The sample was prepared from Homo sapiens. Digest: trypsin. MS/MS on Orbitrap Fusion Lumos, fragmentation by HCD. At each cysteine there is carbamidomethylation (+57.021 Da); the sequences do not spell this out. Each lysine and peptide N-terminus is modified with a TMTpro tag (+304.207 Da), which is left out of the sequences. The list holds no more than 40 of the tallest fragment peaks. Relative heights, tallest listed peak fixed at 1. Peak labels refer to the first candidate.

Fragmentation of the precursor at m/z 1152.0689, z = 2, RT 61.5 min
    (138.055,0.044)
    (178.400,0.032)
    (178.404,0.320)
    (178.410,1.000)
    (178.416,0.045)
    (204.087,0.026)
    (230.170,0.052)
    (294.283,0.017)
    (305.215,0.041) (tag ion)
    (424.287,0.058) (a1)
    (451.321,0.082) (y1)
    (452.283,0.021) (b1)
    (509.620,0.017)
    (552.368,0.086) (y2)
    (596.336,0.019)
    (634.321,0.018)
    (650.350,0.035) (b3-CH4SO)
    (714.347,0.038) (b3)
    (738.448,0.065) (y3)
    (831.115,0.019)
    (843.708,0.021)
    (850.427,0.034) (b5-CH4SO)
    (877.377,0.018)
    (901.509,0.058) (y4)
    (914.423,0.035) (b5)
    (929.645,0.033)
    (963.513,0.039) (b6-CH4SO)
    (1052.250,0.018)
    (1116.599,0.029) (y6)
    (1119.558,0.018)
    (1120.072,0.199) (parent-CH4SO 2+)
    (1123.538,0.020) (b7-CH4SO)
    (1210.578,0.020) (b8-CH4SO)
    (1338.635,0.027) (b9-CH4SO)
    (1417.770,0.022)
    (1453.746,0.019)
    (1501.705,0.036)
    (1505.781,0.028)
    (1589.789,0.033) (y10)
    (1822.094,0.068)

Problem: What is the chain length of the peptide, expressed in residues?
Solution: Length: 13 residues.

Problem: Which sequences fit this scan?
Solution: FM[Oxidation]DAELCSQYWTK (prob. 99%)

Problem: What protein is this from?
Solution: Mitochondrial genome maintenance exonuclease 1 (MGME1, Q9BQP7), residues 308 to 320.